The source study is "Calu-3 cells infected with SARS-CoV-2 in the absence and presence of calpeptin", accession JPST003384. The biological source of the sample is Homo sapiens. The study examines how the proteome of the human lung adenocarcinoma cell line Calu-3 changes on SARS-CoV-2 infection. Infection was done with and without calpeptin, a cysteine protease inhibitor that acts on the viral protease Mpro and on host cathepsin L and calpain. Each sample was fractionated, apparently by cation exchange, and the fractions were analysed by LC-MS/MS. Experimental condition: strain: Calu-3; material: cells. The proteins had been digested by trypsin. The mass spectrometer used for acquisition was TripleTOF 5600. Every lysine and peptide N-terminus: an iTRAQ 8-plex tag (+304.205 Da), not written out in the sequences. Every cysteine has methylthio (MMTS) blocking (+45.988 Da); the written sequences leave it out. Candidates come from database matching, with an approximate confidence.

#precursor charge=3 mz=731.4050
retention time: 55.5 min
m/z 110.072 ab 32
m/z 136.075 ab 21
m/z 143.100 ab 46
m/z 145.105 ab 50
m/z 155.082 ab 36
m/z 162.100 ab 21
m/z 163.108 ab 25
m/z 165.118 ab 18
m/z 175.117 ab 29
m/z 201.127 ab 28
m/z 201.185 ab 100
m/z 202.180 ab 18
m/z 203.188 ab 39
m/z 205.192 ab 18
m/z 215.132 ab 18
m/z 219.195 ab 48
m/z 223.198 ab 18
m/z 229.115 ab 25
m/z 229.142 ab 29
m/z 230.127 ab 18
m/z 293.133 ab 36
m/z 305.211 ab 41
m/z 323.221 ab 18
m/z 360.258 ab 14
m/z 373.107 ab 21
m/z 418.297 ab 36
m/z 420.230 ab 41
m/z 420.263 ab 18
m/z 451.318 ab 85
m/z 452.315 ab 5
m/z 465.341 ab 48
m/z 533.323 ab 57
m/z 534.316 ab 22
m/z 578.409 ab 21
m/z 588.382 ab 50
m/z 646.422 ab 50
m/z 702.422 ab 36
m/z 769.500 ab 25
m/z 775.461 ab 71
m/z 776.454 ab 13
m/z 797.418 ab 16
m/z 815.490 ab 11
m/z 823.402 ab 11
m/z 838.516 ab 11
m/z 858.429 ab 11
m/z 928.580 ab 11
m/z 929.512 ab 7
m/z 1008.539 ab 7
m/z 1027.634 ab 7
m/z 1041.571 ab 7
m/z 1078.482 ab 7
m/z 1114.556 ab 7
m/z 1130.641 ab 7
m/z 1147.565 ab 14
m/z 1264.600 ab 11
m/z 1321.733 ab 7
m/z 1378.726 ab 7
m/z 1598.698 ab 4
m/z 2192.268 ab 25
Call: DLLEPGCSVLLNHK
Confidence: 0.98
PTMs: only the fixed ones
Elemental formula: C82[13C]14H162N24[15N]2O27S2
Theoretical neutral mass: 2191.1955 Da
Share of listed intensity explained: 28%
Source protein: 26S proteasome regulatory subunit 4 (PSMC1, P62191)
Protein positions: 142-155
Order not shown by the fragments: D1-L2, L3-E4, P5-G6, C7-V9
Fragment matches: y1+ (451.32), y2+ (588.38), y3+ (702.42), y4+ (815.49), y5+ (928.58), b2+ (533.32), b4+ (775.46), b6+ (929.51), b9+ (1264.60), b8-H2O+ (1147.57), immonium H (110.07), tag ion (305.21)